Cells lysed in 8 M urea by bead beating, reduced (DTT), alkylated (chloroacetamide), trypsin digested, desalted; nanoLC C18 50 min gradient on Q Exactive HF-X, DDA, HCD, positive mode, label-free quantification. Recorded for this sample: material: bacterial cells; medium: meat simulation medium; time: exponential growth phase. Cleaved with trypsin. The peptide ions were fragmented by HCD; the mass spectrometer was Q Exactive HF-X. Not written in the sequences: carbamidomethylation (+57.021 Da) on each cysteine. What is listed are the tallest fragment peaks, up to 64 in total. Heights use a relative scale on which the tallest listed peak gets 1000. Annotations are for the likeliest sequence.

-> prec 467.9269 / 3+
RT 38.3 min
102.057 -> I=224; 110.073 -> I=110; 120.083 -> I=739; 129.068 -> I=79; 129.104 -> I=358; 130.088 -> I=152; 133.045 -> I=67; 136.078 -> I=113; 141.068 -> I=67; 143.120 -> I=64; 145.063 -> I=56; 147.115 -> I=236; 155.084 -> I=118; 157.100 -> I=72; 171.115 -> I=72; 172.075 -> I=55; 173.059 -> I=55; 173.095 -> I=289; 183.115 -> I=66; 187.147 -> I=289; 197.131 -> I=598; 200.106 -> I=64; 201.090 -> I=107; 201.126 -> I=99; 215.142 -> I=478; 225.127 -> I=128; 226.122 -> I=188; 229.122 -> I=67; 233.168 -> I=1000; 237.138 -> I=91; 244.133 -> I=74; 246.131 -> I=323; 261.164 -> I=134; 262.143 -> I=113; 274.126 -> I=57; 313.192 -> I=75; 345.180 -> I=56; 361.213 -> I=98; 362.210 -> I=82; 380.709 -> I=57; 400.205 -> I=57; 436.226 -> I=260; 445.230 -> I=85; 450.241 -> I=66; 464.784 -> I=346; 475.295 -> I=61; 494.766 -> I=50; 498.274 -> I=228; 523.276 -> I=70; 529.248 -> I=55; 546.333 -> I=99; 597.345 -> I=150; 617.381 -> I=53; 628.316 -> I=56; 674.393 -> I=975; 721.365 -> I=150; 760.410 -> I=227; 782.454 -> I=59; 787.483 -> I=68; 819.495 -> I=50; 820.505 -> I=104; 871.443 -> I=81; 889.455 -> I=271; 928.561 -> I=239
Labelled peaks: y(1)+ +K at 147.115 | y(9)+ at 928.561 | y(9)++ at 464.784 | b(2)+ +AE at 201.090 | y(1)-H2O+ at 129.104 | y(1)-NH3+ at 130.088 | y(4)-NH3++ at 201.126 | a(2)+ at 173.095 | immonium E at 102.057 | immonium C(cam) at 133.045
Top hit: AECLPGDKISALK
Match confidence: 90%
Lower-ranked matches: -
PTMs: only the fixed ones; Chemical formula: C60H104N16O20S; Explained intensity: 19%; Bond coverage: 3 of 12; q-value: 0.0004; From protein: Cd(2+)-exporting ATPase (cadA, A0A7Z8CZW0); Protein's organism: Carnobacterium divergens; Residues whose order the peaks leave open: A1-E2, C3-L4, P5-L12